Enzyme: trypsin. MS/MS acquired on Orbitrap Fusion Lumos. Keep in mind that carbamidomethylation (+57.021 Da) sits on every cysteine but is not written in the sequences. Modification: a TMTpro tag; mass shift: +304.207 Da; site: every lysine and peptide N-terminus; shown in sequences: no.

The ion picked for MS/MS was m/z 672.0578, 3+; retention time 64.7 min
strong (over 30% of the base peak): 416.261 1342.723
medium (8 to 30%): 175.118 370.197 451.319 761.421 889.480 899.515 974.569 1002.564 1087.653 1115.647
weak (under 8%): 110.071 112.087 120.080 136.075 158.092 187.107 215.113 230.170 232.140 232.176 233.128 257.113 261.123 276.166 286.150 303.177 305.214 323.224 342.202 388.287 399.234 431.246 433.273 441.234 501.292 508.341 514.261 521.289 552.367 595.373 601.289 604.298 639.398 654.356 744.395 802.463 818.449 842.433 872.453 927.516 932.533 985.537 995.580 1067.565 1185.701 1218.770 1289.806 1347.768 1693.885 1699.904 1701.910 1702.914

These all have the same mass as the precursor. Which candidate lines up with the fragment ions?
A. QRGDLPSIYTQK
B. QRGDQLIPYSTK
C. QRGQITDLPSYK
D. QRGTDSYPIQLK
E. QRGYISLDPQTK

The answer is B. Matched b and y ions stand at 3 for A, 10 for B, 2 for C, 2 for D and 3 for E.

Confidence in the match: confident, 99%
Labelled peaks: 974.569 = a6; 761.421 = b4; 1002.564 = b6; 1087.653 = a7; 889.480 = b5; 451.319 = y1; 899.515 = y5; 1115.647 = b7; 639.398 = y3; 305.214 = whole tag; 552.367 = y2; 744.395 = b4-17; 872.453 = b5-17; 985.537 = b6-17; 802.463 = y4; 136.075 = Imm-Y; 433.273 = b1; 995.580 = y6-17; 112.087 = Imm-R-17